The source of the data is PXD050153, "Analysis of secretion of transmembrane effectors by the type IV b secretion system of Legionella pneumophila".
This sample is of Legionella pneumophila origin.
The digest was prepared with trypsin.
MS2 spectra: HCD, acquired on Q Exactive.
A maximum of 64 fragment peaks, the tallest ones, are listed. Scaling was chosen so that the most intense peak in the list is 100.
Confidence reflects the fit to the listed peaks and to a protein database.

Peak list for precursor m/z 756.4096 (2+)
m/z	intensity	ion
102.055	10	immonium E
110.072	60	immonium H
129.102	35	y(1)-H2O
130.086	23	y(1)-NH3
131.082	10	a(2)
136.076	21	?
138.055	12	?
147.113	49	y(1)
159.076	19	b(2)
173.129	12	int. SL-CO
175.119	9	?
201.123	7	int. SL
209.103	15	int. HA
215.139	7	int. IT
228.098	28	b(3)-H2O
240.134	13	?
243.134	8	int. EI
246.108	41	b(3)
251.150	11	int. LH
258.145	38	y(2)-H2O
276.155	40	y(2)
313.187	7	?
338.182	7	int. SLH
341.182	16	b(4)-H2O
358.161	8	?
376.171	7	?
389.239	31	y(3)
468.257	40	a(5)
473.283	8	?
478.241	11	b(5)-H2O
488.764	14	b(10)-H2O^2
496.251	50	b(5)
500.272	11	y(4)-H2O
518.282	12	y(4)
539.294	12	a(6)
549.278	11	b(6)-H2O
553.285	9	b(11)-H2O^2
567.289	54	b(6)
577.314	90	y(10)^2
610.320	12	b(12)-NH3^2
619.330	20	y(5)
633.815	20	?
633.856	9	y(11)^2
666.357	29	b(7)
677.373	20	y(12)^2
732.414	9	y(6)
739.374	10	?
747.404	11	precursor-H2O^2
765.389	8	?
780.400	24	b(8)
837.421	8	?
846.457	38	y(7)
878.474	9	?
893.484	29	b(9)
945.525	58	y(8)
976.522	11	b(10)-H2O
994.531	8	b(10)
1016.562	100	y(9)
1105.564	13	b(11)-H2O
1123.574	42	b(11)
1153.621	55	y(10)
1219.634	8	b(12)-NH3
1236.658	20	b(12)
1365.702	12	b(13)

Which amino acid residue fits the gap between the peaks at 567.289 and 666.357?
That is a gap of 99.068, so it matches valine (V) (residue mass 99.068).

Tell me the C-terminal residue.
That is lysine (K).

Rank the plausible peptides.
1) SASLHAVNITEIEK | firm, 99%